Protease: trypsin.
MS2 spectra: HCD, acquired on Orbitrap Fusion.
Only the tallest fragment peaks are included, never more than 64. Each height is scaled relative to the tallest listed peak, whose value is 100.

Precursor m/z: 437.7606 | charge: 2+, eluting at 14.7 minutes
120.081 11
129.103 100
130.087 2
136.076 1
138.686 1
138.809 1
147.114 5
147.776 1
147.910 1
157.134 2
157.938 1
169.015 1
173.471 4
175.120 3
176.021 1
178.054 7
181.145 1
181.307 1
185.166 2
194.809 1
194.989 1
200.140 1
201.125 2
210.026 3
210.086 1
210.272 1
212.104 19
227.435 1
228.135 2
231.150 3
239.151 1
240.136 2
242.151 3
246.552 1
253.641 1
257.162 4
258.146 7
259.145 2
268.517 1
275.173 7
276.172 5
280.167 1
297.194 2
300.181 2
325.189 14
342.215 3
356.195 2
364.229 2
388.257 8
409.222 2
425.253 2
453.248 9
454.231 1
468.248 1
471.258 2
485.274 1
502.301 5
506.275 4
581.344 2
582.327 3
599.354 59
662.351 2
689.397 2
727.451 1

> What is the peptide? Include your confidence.
FKPNIQK
Confidence: 0.99

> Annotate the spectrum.
y1 at 147.114 | y2 at 275.173 | y3 at 388.257 | y4 at 502.301 | y5 at 599.354 | y5^2 at 300.181 | y6 at 727.451 | y6^2 at 364.229 | b2 at 276.172 | y1-H2O at 129.103 | y1-NH3 at 130.087 | y2-H2O at 257.162 | y2-NH3 at 258.146 | y4-NH3 at 485.274 | y5-NH3 at 582.327 | b2-NH3 at 259.145 | b3-NH3 at 356.195 | int(PNI) at 325.189 | int(PNIQ) at 453.248 | immonium F at 120.081

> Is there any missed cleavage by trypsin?
None were missed.